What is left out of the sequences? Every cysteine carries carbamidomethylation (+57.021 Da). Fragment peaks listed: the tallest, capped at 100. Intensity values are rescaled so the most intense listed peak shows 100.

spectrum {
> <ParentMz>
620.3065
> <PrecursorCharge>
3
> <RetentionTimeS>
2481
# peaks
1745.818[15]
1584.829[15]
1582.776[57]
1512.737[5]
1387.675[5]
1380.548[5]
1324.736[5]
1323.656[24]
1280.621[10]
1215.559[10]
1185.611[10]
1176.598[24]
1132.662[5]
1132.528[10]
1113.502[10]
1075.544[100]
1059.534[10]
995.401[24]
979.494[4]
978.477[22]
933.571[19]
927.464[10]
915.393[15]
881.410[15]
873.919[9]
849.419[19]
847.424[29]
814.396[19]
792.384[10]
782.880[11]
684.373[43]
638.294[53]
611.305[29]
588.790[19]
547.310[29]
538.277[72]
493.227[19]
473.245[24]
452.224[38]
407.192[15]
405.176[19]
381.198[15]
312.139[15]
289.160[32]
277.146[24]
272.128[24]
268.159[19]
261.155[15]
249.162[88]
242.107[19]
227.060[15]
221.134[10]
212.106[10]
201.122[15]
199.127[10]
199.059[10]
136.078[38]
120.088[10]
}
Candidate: IYSTAFTPMYHAVTTR
Confidence: secure
Modified residues: none | Molecular formula: C85H127N21O24S | Share of listed intensity explained: 52% | Observed mass: 1857.898 Da | Order taken from the database: S3-A5, A12-T14, T15-R16
Peak annotations: 136.078 immonium Y, 201.122 int(VT), 249.162 a2, 277.146 b2, 407.192 int(STAF), 538.277 y9++, 547.310 y5, 588.790 y10++, 684.373 y6, 782.880 y14-H2O++, 792.384 b14++, 847.424 y7, 881.410 b8, 978.477 y8, 979.494 y8 isotope, 1075.544 y9, 1176.598 y10, 1323.656 y11, 1582.776 y14, 1745.818 y15

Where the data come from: The peptides come from proteins digested with trypsin.